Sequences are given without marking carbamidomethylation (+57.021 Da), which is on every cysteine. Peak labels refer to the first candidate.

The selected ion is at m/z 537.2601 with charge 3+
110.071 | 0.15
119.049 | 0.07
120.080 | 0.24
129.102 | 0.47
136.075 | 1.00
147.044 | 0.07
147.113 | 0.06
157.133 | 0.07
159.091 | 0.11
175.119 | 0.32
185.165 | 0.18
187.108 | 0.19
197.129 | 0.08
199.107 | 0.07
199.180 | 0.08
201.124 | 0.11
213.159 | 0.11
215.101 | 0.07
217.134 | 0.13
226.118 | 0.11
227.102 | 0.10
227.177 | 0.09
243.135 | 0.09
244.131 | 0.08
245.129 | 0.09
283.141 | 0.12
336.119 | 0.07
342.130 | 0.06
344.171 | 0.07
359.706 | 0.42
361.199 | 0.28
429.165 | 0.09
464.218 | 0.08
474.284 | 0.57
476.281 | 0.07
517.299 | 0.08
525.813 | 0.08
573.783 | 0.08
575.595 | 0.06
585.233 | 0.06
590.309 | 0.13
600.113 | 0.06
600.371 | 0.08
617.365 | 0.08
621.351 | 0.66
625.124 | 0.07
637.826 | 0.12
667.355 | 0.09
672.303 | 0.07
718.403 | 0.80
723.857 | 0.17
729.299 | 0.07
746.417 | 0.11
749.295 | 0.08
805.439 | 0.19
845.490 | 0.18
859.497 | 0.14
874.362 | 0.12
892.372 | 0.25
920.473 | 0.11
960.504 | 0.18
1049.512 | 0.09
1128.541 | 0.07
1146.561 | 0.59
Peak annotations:
m/z 175.119: y1 +R
m/z 361.199: y2 +W
m/z 474.284: y3 +L
m/z 621.351: y4 +F
m/z 718.403: y5 +P
m/z 359.706: y5^2+
m/z 805.439: y6 +S
m/z 920.473: y7 +D
m/z 1049.512: y8 +E
m/z 1146.561: y9 +P
m/z 573.783: y9^2+
m/z 637.826: y10^2+ +K
m/z 723.857: y12^2+ +GD
m/z 336.119: b3 +YGD
m/z 464.218: b4 +K
m/z 892.372: b8
m/z 344.171: y2-NH3
m/z 1128.541: y9-H2O
m/z 672.303: b6-H2O
m/z 874.362: b8-H2O
m/z 199.107: PE-CO internal
m/z 217.134: PF-CO internal
m/z 227.102: PE internal
m/z 244.131: DK internal
m/z 245.129: PF internal
m/z 342.130: PED internal
m/z 429.165: PEDS internal
m/z 120.080: immonium F
m/z 136.075: immonium Y
m/z 159.091: immonium W
ID: YGDKPEDSPFLWR
Estimated confidence: 0.99
Also possible: none
Monoisotopic mass: 1608.7573 Da; Mass error: +0.8 ppm; Source protein: Glycogen debranching enzyme (TGME49_226910, S8EXR5); Species: Toxoplasma gondii; Precursor neutral mass: 1608.758 Da; Residues the ladder does not order: G2-D3

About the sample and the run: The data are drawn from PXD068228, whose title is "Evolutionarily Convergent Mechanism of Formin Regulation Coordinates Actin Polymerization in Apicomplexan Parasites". The analysed material came from Toxoplasma gondii ME49. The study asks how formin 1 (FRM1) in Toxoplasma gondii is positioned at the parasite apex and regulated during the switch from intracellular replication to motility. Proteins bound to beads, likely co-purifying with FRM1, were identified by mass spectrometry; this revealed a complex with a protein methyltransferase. Experimental condition: strain: ME49; extract: in-gel tryptic digest. The protease used was trypsin. Measurements were performed with Orbitrap Eclipse as the instrument.